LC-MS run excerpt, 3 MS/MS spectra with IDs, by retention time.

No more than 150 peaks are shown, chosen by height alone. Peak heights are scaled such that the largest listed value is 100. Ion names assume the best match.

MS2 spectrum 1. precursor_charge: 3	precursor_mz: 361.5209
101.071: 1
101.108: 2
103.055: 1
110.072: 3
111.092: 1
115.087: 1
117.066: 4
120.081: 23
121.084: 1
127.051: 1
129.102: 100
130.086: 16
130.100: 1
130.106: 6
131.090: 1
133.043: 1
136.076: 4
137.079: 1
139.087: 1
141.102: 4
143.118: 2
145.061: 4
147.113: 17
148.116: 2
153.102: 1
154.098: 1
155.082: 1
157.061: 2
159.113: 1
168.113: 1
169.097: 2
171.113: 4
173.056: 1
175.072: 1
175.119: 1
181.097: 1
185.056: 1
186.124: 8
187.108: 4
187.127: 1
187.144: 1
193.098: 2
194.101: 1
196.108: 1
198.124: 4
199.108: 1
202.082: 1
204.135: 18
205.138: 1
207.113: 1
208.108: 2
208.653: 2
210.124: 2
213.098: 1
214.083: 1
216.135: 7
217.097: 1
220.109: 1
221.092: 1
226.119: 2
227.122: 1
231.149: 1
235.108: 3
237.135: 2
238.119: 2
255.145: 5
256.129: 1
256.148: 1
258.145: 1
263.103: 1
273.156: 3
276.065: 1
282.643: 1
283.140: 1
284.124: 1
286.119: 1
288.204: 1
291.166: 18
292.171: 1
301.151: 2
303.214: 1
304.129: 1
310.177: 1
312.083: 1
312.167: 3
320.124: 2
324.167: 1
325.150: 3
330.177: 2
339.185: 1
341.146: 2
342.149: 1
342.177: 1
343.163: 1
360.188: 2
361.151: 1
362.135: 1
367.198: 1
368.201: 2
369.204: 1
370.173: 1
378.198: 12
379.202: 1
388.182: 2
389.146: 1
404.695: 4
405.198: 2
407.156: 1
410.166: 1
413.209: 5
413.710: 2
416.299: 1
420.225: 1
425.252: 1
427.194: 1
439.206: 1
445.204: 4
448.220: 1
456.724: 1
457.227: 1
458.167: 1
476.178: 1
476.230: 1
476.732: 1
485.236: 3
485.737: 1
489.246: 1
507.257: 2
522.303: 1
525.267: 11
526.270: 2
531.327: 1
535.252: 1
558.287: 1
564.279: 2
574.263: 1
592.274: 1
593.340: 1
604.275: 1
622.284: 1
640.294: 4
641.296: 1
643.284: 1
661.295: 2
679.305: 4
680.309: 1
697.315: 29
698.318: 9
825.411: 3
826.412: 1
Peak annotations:
147.113  y1
204.135  y2
291.166  y3
378.198  y4
525.267  y5
640.294  y6
697.315  y7
825.411  y8
413.209  y8^2+
456.724  y9^2+
485.236  y10^2+
171.113  b2
258.145  b3
558.287  b6
129.102  y1-18
130.086  y1-17
186.124  y2-18
187.108  y2-17
273.156  y3-18
360.188  y4-18
507.257  y5-18
622.284  y6-18
679.305  y7-18
404.695  y8-17^2+
476.230  y10-18^2+
153.102  b2-18
425.252  b5-18
388.182  b8-17^2+
143.118  a2
117.066  internal GS-28
127.051  internal GS-18
145.061  internal GS
157.061  internal SS-18
173.056  internal GD
175.072  internal SS
198.124  internal SK-18
207.113  internal FS-28
216.135  internal SK
217.097  internal FS-18
235.108  internal FS
263.103  internal DF
301.151  internal KGD
320.124  internal GDF
330.177  internal GSKG
407.156  internal GDFS
448.220  internal KGDF
101.108  imm K
120.081  imm F
121.084  imm F iso1
130.106  y1-18 iso1
131.090  y1-17 iso1
148.116  y1 iso1
187.127  y2-18 iso1
205.138  y2 iso1
292.171  y3 iso1
379.202  y4 iso1
405.198  y8-17^2+ iso1
413.710  y8^2+ iso1
457.227  y9^2+ iso1
476.732  y10-18^2+ iso1
485.737  y10^2+ iso1
526.270  y5 iso1
641.296  y6 iso1
680.309  y7-18 iso1
698.318  y7 iso1
826.412  y8 iso1
Possible peptides:
1) LGSKGDFSSGK	firm
Backbone bonds with an ion: 10 of 10 | From protein: Thyroid hormone receptor-associated protein 3 (Thrap3, Q569Z6) | Neutral mass: 1081.541 Da

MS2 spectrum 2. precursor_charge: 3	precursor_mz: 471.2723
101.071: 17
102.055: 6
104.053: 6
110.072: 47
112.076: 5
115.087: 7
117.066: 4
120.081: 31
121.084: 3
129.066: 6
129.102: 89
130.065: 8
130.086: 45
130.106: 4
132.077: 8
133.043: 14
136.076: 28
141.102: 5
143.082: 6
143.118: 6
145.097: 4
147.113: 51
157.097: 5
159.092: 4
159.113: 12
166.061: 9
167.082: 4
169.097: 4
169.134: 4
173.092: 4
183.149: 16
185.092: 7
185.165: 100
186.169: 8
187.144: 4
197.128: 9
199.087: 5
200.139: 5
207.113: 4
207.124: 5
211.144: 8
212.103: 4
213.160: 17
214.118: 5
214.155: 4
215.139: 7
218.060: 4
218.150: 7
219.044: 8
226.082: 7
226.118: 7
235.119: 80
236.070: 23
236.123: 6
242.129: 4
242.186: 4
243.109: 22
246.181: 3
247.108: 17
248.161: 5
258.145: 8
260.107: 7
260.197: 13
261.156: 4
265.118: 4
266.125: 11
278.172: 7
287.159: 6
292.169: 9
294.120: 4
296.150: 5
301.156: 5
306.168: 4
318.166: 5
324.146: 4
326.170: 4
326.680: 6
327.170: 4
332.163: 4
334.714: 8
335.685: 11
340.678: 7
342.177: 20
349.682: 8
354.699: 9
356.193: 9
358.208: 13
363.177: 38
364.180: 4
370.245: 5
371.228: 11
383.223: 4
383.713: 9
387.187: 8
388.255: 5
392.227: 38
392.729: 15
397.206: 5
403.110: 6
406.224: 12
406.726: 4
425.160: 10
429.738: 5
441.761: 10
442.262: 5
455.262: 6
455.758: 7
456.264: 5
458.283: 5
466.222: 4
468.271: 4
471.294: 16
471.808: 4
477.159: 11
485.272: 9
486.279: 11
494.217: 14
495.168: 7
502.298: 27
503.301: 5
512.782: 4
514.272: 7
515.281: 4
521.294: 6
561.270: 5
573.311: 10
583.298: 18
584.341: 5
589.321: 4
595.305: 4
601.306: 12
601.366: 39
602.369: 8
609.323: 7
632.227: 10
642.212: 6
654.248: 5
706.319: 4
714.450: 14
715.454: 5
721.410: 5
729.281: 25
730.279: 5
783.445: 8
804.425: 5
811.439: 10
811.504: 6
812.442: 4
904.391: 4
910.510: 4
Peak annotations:
147.113  y1
260.197  y2
388.255  y3
502.298  y4
601.366  y5
714.450  y6
811.504  y7
514.272  b4
601.306  b5
301.156  b5^2+
349.682  b6^2+
811.439  b7
406.224  b7^2+
910.510  b8
455.758  b8^2+
512.782  b9^2+
129.102  y1-18
130.086  y1-17
242.186  y2-18
370.245  y3-18
371.228  y3-17
485.272  y4-17
584.341  y5-17
226.118  b2-18
583.298  b5-18
340.678  b6-18^2+
486.279  a4
573.311  a5
783.445  a7
342.177  internal VNQ
356.193  internal NQL
455.262  internal LVNQ
101.071  imm Q
130.106  y1-18 iso1
406.726  b7^2+ iso1
456.264  b8^2+ iso1
503.301  y4 iso1
515.281  b4 iso1
602.369  y5 iso1
715.454  y6 iso1
812.442  b7 iso1
Possible peptides:
1) DKRNSPLVNQLK	firm
Backbone bonds with an ion: 8 of 11 | From protein: RIKEN cDNA 2900026A02 gene (2900026A02Rik, A0A1B0GR85) | Neutral mass: 1410.795 Da

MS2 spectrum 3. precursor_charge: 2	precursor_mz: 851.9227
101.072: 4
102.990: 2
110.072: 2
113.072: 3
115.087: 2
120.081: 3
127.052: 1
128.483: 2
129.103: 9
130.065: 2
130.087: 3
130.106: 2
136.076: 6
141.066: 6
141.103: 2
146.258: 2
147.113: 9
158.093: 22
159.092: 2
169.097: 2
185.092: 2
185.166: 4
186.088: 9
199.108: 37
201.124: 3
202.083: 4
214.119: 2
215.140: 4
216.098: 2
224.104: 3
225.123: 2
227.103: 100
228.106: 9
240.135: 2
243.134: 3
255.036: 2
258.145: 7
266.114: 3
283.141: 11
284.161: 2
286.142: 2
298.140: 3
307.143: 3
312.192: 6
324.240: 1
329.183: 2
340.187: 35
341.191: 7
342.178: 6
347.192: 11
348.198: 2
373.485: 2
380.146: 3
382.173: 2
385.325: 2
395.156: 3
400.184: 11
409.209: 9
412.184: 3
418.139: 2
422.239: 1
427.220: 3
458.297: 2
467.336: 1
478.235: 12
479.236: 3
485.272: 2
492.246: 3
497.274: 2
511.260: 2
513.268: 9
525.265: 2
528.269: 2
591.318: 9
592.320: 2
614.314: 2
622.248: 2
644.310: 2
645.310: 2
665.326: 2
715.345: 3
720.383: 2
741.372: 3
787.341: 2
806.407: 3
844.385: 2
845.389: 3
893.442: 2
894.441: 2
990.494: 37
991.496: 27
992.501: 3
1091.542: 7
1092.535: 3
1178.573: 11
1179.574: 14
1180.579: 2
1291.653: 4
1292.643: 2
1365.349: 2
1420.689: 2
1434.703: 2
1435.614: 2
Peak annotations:
147.113  y1
347.192  y3
478.235  y4
591.318  y5
806.407  y7
893.442  y8
990.494  y9
1091.542  y10
1178.573  y11
1291.653  y12
1420.689  y13
186.088  b2
283.141  b3
412.184  b4
525.265  b5
129.103  y1-18
130.087  y1-17
258.145  y2-18
329.183  y3-18
266.114  b3-17
395.156  b4-17
158.093  a2
497.274  a5
286.142  internal STP
298.140  internal APE
340.187  internal PEL
400.184  internal PSSQ
427.220  internal PELS
513.268  internal PSSQL
528.269  internal PELST
644.310  internal PSSQLM
101.072  imm Q
130.106  y1-18 iso1
341.191  internal PEL iso1
348.198  y3 iso1
479.236  y4 iso1
592.320  y5 iso1
894.441  y8 iso1
991.496  y9 iso1
992.501  y9 iso2
1179.574  y11 iso1
1180.579  y11 iso2
Possible peptides:
1) NAPELSTPSSQLMAEK	firm
Backbone bonds with an ion: 12 of 15 | From protein: Uncharacterized protein C6orf132 homolog (Q91Z58) | Neutral mass: 1701.831 Da

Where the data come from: Sample species: Mus musculus. Epithelial cells were lysed in boiling SDS buffer, digested with LysC by FASP and fractionated by SAX into pH fractions. Mucus samples were prepared by FASP with guanidinium chloride. Analysis was by nanoLC-MS/MS on a Q Exactive. Recorded for this sample: fraction: SAX fraction pH 11. MS/MS fragmentation: HCD.